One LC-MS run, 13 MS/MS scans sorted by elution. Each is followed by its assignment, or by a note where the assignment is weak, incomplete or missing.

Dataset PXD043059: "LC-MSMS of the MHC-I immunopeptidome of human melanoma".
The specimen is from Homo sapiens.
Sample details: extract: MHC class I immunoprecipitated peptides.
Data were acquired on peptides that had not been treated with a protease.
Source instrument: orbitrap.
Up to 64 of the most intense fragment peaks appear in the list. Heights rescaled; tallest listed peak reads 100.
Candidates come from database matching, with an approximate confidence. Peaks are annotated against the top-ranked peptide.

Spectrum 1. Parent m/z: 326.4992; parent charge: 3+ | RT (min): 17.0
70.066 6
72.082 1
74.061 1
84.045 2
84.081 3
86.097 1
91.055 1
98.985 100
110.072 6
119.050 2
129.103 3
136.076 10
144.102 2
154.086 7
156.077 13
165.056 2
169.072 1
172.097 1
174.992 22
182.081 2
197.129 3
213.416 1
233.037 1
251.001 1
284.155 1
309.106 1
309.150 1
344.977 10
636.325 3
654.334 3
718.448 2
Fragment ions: y1 at 182.081, b5++ at 284.155, b6 at 654.334, b6-H2O at 636.325, a1 at 74.061, immonium H at 110.072, immonium Y at 136.076
What it could be:
#1 TTARHSAAY (90%)
Intensity explained: 12%

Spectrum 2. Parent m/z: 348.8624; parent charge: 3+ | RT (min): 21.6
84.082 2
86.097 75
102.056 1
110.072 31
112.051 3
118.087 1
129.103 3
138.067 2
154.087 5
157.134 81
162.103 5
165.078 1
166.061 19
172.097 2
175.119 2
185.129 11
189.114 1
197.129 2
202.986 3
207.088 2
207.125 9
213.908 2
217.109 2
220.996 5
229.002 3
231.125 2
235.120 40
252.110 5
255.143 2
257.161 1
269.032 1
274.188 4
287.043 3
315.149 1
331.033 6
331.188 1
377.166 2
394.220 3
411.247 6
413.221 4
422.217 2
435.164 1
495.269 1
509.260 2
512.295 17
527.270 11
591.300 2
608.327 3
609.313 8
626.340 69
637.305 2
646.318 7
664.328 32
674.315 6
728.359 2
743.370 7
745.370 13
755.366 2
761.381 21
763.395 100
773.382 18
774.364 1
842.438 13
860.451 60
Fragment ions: y1 at 118.087, y2 at 274.188, y3 at 411.247, y4 at 512.295, y5 at 626.340, y6 at 763.395, y7 at 860.451, b2 at 185.129, y2-NH3 at 257.161, y3-NH3 at 394.220, y4-NH3 at 495.269, y5-H2O at 608.327, y5-NH3 at 609.313, y7-H2O at 842.438, y7-NH3++ at 422.217, a2 at 157.134, internal PH-CO at 207.125, internal PH at 235.120, internal HN at 252.110, internal NTHR at 509.260, internal PHNTHR at 743.370, immonium L/I at 86.097, immonium H at 110.072
What it could be:
#1 ALPHNTHRV (99%)
Intensity explained: 73%

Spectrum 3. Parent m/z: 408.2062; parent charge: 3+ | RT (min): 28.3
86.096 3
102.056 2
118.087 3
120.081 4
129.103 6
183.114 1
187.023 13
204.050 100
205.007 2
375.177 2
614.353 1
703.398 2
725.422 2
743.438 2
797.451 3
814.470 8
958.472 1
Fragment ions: y1 at 118.087, b8-H2O at 958.472, immonium L/I at 86.096, immonium E at 102.056
What it could be:
#1 KM(+15.99)KEINSEEV (60%)

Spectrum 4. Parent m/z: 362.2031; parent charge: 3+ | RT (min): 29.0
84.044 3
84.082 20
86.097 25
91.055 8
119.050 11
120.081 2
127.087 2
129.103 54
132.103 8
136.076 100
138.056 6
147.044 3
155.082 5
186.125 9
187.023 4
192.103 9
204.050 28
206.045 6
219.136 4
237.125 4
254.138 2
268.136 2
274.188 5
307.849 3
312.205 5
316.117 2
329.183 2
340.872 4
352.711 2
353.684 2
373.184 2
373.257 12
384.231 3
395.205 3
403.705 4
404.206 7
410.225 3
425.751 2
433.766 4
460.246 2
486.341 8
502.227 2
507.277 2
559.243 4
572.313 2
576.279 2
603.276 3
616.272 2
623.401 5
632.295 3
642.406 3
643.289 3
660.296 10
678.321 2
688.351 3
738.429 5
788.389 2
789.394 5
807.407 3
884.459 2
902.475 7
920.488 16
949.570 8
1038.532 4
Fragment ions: y2 at 274.188, y3 at 373.257, y4 at 486.341, y5 at 623.401, y5++ at 312.205, y6 at 738.429, y7++ at 433.766, b2-CH4SO at 155.082, parent-CH4SO+++ at 340.872, immonium K-NH3 at 84.082, immonium L/I at 86.097
What it could be:
#1 AM(+15.99)KDHIVRV (90%)
Intensity explained: 20%

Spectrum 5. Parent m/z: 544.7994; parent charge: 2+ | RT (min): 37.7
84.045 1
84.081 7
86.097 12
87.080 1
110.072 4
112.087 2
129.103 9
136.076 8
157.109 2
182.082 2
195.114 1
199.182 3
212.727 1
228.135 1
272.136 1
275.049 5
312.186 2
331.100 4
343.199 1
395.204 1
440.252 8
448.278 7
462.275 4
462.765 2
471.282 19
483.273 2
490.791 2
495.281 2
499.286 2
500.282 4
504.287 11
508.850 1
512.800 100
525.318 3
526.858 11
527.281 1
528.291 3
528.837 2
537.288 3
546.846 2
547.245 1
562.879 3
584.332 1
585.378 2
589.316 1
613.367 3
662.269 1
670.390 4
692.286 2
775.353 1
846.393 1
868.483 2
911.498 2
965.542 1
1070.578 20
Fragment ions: y5 at 589.316, b4 at 500.282, b5 at 613.367, b6 at 670.390, b8++ at 462.275, y5-CH4SO at 525.318, y8-CH4SO at 868.483, parent-CH4SO++ at 512.800, immonium E-H2O at 84.045, immonium L/I at 86.097, immonium R-NH3 at 112.087
What it could be:
#1 RLTEIGPRM(+15.99) (90%)
Intensity explained: 45%

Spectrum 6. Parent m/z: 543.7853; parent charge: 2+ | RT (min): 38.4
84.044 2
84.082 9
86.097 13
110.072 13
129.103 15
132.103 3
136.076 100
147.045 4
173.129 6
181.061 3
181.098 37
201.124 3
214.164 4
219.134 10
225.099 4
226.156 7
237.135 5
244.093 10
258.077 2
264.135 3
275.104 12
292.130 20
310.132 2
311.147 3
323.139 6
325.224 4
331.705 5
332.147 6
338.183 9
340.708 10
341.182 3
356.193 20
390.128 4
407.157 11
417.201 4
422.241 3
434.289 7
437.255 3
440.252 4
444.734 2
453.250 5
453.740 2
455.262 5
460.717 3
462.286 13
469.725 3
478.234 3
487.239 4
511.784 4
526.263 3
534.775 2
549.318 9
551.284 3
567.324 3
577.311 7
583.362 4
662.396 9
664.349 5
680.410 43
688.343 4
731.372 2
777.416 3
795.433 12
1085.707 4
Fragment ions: y1 at 132.103, y2 at 219.134, y3 at 356.193, y4 at 455.262, y5 at 583.362, y6 at 680.410, y6++ at 340.708, y7 at 795.433, b2 at 292.130, b3 at 407.157, b6 at 731.372, b8++ at 478.234, y2-H2O at 201.124, y3-H2O at 338.183, y4-H2O at 437.255, y6-H2O at 662.396, y6-H2O++ at 331.705, y8-H2O++ at 453.250, y8-NH3++ at 453.740, b2-NH3 at 275.104, b3-NH3 at 390.128, b8-NH3++ at 469.725, a2 at 264.135, parent-H2O++ at 534.775, internal HS at 225.099, internal PK at 226.156, internal VH at 237.135, internal QD at 244.093, internal PKV at 325.224, internal DPK at 341.182, internal DPKV at 440.252, internal PKVH at 462.286, internal PKVHS at 549.318, immonium Q-NH3 at 84.044, immonium K-NH3 at 84.082, immonium L/I at 86.097, immonium H at 110.072, immonium Y at 136.076
What it could be:
#1 YQDPKVHSI (99%)
Intensity explained: 73%

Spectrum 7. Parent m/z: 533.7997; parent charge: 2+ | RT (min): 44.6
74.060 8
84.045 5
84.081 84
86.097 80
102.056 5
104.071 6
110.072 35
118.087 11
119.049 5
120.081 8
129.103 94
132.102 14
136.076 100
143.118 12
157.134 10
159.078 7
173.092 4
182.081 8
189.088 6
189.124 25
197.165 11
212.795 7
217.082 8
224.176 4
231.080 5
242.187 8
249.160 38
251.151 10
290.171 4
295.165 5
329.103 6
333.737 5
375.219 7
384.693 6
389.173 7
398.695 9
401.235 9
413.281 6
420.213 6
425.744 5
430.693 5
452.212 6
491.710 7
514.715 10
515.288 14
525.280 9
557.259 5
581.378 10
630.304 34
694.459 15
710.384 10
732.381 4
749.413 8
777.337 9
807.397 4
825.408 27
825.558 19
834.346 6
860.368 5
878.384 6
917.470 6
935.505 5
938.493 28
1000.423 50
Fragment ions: y1 at 132.102, y2 at 189.124, y3 at 290.171, y6 at 710.384, y7 at 825.408, y8 at 938.493, b2 at 242.187, b8 at 935.505, y7-H2O at 807.397, b2-H2O at 224.176, parent-NH3++ at 525.280, immonium T at 74.060, immonium K-NH3 at 84.081, immonium L/I at 86.097, immonium Y at 136.076
What it could be:
#1 KLDRTYTGL (99%)
Intensity explained: 41%
Further peaks fit a co-eluting peptide: RLMNDM(+15.99)TAV (2+), giving y1 at 118.087, b3 at 401.235, b5 at 630.304, b6 at 777.337, b7 at 878.384

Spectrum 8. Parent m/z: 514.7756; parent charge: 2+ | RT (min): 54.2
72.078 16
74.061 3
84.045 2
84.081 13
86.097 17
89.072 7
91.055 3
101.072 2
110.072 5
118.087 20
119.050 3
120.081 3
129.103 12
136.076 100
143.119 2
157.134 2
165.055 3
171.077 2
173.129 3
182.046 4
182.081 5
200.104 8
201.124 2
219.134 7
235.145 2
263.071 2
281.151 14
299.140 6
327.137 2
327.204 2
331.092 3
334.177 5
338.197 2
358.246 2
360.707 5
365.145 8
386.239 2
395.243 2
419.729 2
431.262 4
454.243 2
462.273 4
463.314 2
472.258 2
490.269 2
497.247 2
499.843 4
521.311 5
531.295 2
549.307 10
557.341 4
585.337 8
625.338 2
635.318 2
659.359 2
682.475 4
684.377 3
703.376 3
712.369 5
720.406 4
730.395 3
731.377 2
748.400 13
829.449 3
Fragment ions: y1 at 118.087, y2 at 281.151, y7 at 829.449, b2 at 200.104, b5 at 472.258, b6 at 585.337, b7 at 748.400, b5-H2O at 454.243, b7-H2O at 730.395, b7-NH3 at 731.377, a6 at 557.341, a7 at 720.406, internal YY-CO at 299.140, internal YY at 327.137, internal GIY at 334.177, internal SKGI at 386.239, internal KGIY at 462.273, immonium Q-NH3 at 84.045, immonium K-NH3 at 84.081, immonium L/I at 86.097, immonium Q at 101.072, immonium Y at 136.076
What it could be:
#1 AQSKGIYYV (99%)
Intensity explained: 59%

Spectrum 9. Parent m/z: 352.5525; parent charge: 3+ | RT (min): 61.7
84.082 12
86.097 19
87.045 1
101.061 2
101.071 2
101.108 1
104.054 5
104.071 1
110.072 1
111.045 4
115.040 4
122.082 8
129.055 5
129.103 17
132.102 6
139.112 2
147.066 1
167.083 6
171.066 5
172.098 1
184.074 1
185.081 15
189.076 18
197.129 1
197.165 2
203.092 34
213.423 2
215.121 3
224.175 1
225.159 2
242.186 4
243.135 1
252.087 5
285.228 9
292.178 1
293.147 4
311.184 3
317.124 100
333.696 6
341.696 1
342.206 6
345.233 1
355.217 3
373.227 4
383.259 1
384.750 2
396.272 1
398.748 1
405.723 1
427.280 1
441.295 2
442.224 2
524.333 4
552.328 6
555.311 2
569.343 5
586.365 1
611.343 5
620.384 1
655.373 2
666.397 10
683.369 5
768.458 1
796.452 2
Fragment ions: y1 at 132.102, y5 at 586.365, b2 at 242.186, b3 at 373.227, b6++ at 342.206, b7++ at 398.748, y2-NH3 at 243.135, y5-NH3 at 569.343, y6-NH3 at 666.397, b2-H2O at 224.175, b2-NH3 at 225.159, b3-H2O at 355.217, b6-NH3++ at 333.696, a1 at 101.108, a3 at 345.233, immonium K-NH3 at 84.082, immonium L/I at 86.097, immonium Q at 101.071, immonium M at 104.054
What it could be:
#1 KLMPGRIQL (99%)
Intensity explained: 23%

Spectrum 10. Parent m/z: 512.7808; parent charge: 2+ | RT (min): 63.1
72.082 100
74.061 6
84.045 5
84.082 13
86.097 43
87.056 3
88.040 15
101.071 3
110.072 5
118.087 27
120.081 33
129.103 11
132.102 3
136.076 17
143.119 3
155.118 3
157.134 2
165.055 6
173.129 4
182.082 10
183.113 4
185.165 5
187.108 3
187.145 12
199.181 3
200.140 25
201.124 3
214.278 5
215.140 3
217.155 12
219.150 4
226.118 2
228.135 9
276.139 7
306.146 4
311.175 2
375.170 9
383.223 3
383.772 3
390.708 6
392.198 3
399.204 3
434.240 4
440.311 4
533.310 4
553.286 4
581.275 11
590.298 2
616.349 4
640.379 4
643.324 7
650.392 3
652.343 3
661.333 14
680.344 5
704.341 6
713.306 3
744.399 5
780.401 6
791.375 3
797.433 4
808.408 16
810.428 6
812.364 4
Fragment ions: y1 at 118.087, y2 at 217.155, y6 at 650.392, y7 at 797.433, b2 at 228.135, b3 at 375.170, b5 at 590.298, b6 at 661.333, b7 at 808.408, y7-NH3 at 780.401, y7-NH3++ at 390.708, b6-H2O at 643.324, b7-NH3 at 791.375, a1 at 87.056, a2 at 200.140, internal M(+15.99)K at 276.139, internal SAF at 306.146, internal KSAF at 434.240, immonium V at 72.082, immonium K-NH3 at 84.082, immonium L/I at 86.097, immonium F at 120.081
What it could be:
#1 NLM(+15.99)KSAFVV (99%)
Intensity explained: 62%

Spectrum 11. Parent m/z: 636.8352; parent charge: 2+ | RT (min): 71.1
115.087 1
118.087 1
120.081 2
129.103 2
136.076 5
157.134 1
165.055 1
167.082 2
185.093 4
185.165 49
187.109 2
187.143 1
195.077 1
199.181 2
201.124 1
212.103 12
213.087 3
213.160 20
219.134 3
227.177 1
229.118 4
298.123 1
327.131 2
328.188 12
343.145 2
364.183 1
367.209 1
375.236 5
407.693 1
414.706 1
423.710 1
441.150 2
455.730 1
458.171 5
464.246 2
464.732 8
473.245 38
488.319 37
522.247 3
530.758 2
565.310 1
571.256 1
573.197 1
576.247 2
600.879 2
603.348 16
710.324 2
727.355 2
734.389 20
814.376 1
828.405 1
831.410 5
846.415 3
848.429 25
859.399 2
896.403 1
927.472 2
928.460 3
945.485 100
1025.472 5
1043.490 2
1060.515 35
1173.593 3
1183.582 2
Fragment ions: y1 at 118.087, y2 at 219.134, y3 at 375.236, y4 at 488.319, y5 at 603.348, y6 at 734.389, y7 at 848.429, y8 at 945.485, y8++ at 473.245, y9 at 1060.515, y9++ at 530.758, y10 at 1173.593, b2 at 213.160, b3 at 328.188, y2-H2O at 201.124, y7-NH3 at 831.410, y8-H2O at 927.472, y8-NH3 at 928.460, y8-H2O++ at 464.246, y8-NH3++ at 464.732, y9-NH3 at 1043.490, a2 at 185.165, internal DP-CO at 185.093, internal PN at 212.103, internal DP at 213.087, internal LD at 229.118, internal DPN at 327.131, internal PNM at 343.145, internal DPNM at 458.171, internal PNMDL at 571.256, internal PNMDLR at 727.355
What it could be:
#1 VLDPNMDLRTV (99%)
Intensity explained: 88%

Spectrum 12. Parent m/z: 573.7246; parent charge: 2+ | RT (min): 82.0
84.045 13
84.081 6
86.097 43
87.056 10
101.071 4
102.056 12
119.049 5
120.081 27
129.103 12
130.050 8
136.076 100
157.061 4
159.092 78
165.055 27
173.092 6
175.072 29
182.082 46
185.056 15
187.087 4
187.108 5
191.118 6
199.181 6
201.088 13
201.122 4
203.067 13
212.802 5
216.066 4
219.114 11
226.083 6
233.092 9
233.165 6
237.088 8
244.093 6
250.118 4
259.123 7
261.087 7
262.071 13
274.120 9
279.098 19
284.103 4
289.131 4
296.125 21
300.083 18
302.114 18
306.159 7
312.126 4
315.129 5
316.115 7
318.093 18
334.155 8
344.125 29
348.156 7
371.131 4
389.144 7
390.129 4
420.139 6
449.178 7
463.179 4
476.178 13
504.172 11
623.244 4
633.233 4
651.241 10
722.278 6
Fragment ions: y1 at 182.082, y2 at 296.125, b2 at 203.067, b3 at 318.093, b4 at 504.172, b5 at 651.241, b6 at 722.278, y2-NH3 at 279.098, b2-H2O at 185.056, b3-H2O at 300.083, b5-H2O at 633.233, a2 at 175.072, a4 at 476.178, a5 at 623.244, internal AE-CO at 173.092, internal FA-CO at 191.118, internal AE at 201.088, internal FA at 219.114, internal EN-H2O at 226.083, internal EN at 244.093, internal DW-CO at 274.120, internal DW at 302.114, internal WF-CO at 306.159, internal AEN at 315.129, internal WF at 334.155, internal FAE at 348.156, internal SDW at 389.144, immonium E-H2O at 84.045, immonium N at 87.056, immonium E at 102.056, immonium F at 120.081, immonium Y at 136.076, immonium W at 159.092
What it could be:
#1 DSDWFAENY (99%)
Intensity explained: 68%

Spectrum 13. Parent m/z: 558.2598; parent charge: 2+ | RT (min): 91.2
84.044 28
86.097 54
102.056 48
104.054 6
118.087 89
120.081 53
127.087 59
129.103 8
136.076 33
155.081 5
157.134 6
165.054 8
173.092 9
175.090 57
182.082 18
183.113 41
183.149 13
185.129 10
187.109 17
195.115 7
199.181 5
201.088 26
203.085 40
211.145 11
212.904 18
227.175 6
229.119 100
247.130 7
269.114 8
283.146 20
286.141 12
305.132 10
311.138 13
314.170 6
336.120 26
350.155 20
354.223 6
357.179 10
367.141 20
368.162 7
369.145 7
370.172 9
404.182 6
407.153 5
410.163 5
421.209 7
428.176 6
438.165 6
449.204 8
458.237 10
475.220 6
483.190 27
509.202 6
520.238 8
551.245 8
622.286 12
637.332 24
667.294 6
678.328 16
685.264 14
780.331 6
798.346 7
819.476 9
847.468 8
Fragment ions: y1 at 118.087, y2 at 247.130, b2 at 203.085, b3 at 350.155, b6 at 685.264, b7 at 798.346, y2-H2O at 229.119, b7-H2O at 780.331, a2 at 175.090, internal LA-CO at 157.134, internal AE-CO at 173.092, internal LA at 185.129, internal AE at 201.088, internal FY-CO at 283.146, internal GDL at 286.141, internal FY at 311.138, internal LAE at 314.170, internal YGD at 336.120, internal GDLA at 357.179, internal FYG at 368.162, internal YGDL at 449.204, internal FYGD at 483.190, immonium E-H2O at 84.044, immonium L/I at 86.097, immonium E at 102.056, immonium M at 104.054, immonium F at 120.081, immonium Y at 136.076
What it could be:
#1 AMFYGDLAEV (99%)
Intensity explained: 64%